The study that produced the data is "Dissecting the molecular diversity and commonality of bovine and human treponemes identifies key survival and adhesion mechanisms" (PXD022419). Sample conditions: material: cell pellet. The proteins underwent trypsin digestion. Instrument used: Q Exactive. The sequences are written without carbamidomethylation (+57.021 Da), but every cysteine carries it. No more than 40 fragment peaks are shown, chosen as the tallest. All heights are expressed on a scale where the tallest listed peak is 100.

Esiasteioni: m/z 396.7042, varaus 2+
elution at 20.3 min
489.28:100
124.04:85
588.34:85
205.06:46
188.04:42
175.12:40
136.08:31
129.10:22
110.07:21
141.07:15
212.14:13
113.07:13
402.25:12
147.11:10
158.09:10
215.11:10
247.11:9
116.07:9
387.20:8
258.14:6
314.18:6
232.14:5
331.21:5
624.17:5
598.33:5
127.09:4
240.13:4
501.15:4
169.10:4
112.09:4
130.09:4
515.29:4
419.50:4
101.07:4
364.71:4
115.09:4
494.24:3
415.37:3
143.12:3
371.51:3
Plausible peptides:
#1 GM(ox)VSAVGR | 99%
Modifications: oxidation on M2
Monoisotopic mass: 791.3960 Da
Precursor error: -2.7 ppm
Matched intensity: 53%
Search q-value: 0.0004
Protein match: Peptidase Do (HMPREF9195_00535, A0AA87NSB3)
Location: 221-228
Stretches of unproven order: G1-M2
What each peak is: 112.09 (Imm-R-17), 141.07 (b2-64), 158.09 (y1-17), 175.12 (y1), 205.06 (b2), 215.11 (y2-17), 232.14 (y2), 240.13 (b3-64), 258.14 (internal VSA), 314.18 (y3-17), 331.21 (y3), 364.71 (parent-64^2+), 402.25 (y4), 489.28 (y5), 588.34 (y6)